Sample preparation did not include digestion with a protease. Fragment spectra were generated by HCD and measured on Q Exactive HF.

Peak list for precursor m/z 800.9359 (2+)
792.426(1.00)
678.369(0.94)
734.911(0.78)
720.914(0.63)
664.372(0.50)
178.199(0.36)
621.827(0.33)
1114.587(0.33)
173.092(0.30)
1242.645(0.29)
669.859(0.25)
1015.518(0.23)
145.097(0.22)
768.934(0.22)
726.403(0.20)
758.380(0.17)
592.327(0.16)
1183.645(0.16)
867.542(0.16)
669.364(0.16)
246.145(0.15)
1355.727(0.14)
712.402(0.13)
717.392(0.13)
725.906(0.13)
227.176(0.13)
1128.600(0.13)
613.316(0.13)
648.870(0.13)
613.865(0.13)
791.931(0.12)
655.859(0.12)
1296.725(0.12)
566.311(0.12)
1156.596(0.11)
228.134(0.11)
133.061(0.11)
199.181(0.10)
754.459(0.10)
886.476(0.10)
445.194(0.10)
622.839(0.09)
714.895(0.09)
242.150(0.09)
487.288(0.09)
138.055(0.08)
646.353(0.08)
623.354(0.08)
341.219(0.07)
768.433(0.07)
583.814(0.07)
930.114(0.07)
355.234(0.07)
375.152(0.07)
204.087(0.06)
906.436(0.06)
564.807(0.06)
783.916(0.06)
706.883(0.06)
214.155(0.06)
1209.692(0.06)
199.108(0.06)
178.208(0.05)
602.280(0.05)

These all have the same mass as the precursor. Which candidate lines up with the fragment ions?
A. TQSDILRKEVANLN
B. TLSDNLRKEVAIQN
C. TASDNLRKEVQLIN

Candidate C, TASDNLRKEVQLIN. Tally of matched b and y ions: 5 for A, 2 for B and 17 for C.

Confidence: firm
Peak assignments:
- 133.06: y1
- 246.15: y2
- 487.29: y4
- 613.87: y10^2
- 714.90: y12^2
- 173.09: b2
- 375.15: b4
- 602.28: b6
- 758.38: b7
- 886.48: b8
- 1015.52: b9
- 1114.59: b10
- 1242.65: b11
- 621.83: b11^2
- 1355.73: b12
- 678.37: b12^2
- 734.91: b13^2
- 228.13: y2-H2O
- 341.22: y3-H2O
- 1209.69: y10-NH3
- 613.32: b11-NH3^2
- 669.36: b12-H2O^2
- 669.86: b12-NH3^2
- 725.91: b13-H2O^2
- 726.40: b13-NH3^2
- 145.10: a2
- 791.93: prec-H2O^2
- 792.43: prec-NH3^2
- 199.18: LI-CO internal
- 214.16: QL-CO internal
- 227.18: LI internal
- 242.15: QL internal
- 355.23: QLI internal